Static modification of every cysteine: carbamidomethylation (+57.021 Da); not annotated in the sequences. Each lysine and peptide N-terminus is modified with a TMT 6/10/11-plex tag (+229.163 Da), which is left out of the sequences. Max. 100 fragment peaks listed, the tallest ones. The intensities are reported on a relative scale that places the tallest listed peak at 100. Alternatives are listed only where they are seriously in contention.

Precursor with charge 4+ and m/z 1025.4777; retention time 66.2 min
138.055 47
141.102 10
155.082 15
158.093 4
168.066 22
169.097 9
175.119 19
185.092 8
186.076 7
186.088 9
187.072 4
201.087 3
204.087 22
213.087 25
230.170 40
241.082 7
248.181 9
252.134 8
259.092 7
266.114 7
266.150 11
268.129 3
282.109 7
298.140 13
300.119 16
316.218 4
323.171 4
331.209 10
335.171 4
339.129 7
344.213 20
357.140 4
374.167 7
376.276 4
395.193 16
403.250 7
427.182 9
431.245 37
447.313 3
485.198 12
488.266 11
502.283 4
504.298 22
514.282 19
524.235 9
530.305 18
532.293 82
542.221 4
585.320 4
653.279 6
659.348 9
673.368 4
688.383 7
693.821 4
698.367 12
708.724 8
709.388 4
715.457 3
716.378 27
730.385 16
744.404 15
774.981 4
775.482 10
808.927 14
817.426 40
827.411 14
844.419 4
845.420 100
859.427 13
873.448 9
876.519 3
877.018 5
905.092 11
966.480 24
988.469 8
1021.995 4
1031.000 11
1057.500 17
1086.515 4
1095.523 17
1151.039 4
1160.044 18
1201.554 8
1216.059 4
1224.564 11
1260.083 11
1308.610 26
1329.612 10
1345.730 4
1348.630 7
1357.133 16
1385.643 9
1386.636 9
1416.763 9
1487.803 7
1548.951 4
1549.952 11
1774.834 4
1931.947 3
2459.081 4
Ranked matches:
  NSTPSEPDSGQGPPAEEEEGEEEAAKEEAEAQGVR [near certain, 99%]
Calculated mass: 4097.8827 Da | Error: -0.2 ppm | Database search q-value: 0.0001 | Source protein: Hepatoma-derived growth factor (Hdgf, P51859) | Residues: 198-232 | Residues the ladder does not order: P4-S5, P7-D8, S9-G10, G20-E21, A31-Q32, G33-V34
Labelled peaks:
- 141.102: int(PA-CO)
- 155.082: int(GP)
- 158.093: y1-NH3+
- 169.097: int(PA)
- 175.119: y1+
- 185.092: int(PS)
- 186.088: int(GQ)
- 187.072: int(EG)
- 201.087: int(AE)
- 213.087: int(PD)
- 230.170: tag ion
- 241.082: int(EE-H2O)
- 252.134: int(GPP)
- 259.092: int(EE)
- 266.150: int(PPA)
- 282.109: int(PDS-H2O)
- 298.140: int(PAE)
- 300.119: int(PDS)
- 316.218: a1+
- 323.171: int(GPPA)
- 331.209: y3+
- 344.213: b1+
- 357.140: int(PDSG)
- 395.193: int(PPAE)
- 403.250: a2+
- 427.182: int(PAEE)
- 431.245: b2+
- 485.198: int(PDSGQ)
- 504.298: a3+
- 514.282: b3-H2O+
- 524.235: int(PPAEE)
- 530.305: y5+
- 532.293: b3+
- 542.221: int(PDSGQG)
- 653.279: int(PPAEEE)
- 659.348: y6+
- 673.368: y10++
- 688.383: a5+
- 698.367: b5-H2O+
- 716.378: b5+
- 730.385: y7+
- 744.404: y12++
- 808.927: y13++
- 817.426: a6+
- 827.411: b6-H2O+
- 845.420: b6+
- 859.427: y8+
- 873.448: y14++
- 905.092: y23+++
- 966.480: y16++
- 988.469: y9+
- 1021.995: y17-H2O++
- 1031.000: y17++
- 1057.500: b8+
- 1086.515: y18-H2O++
- 1095.523: y18++
- 1151.039: y19-H2O++
- 1160.044: y19++
- 1201.554: b10+
- 1216.059: y20-NH3++
- 1224.564: y20++
- 1260.083: y21++
- 1308.610: y22++
- 1329.612: b11+
- 1345.730: y10+
- 1348.630: y23-NH3++
- 1357.133: y23++
- 1385.643: y24++
- 1386.636: b12+
- 1416.763: y11+
- 1487.803: y12+
- 1931.947: y16+

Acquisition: This sample is of Mus musculus origin. The sample: material: liver. The protease here was trypsin. Data acquired on Q Exactive HF.